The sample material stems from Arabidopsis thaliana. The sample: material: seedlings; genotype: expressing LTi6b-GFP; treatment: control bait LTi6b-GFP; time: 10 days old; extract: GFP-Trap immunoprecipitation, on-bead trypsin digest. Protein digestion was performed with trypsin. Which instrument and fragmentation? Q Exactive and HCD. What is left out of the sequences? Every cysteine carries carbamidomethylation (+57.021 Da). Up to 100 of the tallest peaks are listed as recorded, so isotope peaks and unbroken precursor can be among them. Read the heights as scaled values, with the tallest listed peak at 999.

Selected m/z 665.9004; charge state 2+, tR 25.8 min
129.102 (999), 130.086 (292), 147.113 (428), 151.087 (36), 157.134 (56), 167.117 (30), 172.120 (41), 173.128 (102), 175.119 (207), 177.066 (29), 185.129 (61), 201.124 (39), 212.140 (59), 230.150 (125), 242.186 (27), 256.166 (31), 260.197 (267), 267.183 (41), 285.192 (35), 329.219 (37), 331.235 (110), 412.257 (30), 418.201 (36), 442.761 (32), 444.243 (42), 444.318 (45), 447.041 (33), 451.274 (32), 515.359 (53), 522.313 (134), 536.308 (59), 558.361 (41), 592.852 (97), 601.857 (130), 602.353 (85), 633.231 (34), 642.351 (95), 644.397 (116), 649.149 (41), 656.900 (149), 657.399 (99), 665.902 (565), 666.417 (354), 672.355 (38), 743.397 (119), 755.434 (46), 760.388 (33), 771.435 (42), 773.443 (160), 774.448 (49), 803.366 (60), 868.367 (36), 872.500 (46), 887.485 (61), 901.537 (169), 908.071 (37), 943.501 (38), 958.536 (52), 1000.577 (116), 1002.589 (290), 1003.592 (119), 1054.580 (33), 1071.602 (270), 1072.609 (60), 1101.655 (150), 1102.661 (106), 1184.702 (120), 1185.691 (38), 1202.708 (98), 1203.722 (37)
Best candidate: KTVTKEEALAIK
Probability: 0.99
Calculated mass: 1329.7868 Da; Bond coverage: 11 of 11; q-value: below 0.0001; Order taken from the database: none
Fragment annotation: 129.102 [y1-H2O+]; 665.902 [parent++]; 147.113 [y1+]; 130.086 [y1-NH3+]; 1002.589 [y9+]; 1071.602 [b10+]; 260.197 [y2+]; 901.537 [y8+]; 773.443 [y7+]; 1101.655 [y10+]; 656.900 [parent-H2O++]; 601.857 [y11++]; 230.150 [b2+]; 1184.702 [b11+]; 1003.592 [y9+ M+1]; 1000.577 [b9+]; 644.397 [y6+]; 331.235 [y3+]; 1102.661 [y10+ M+1]; 173.128 [int TV-CO]; 657.399 [parent-H2O++ M+1]; 1202.708 [y11+]; 592.852 [b11++]; 602.353 [y11++ M+1]; 185.129 [int AL]; 887.485 [b8+]; 1072.609 [b10+ M+1]; 536.308 [b10++]; 212.140 [b2-H2O+]; 157.134 [int AL-CO]; 515.359 [y5+]; 774.448 [y7+ M+1]; 755.434 [y7-H2O+]; 444.318 [y4+]; 444.243 [b8++]; 558.361 [b5+]; 201.124 [int TV]; 1185.691 [y11-NH3+]; 329.219 [b3+]; 1203.722 [y11+ M+1]; 1054.580 [b10-NH3+]; 451.274 [y8++]; 442.761 [y8-NH3++]; 256.166 [int ALA]; 412.257 [b4-H2O+]; 242.186 [y2-H2O+]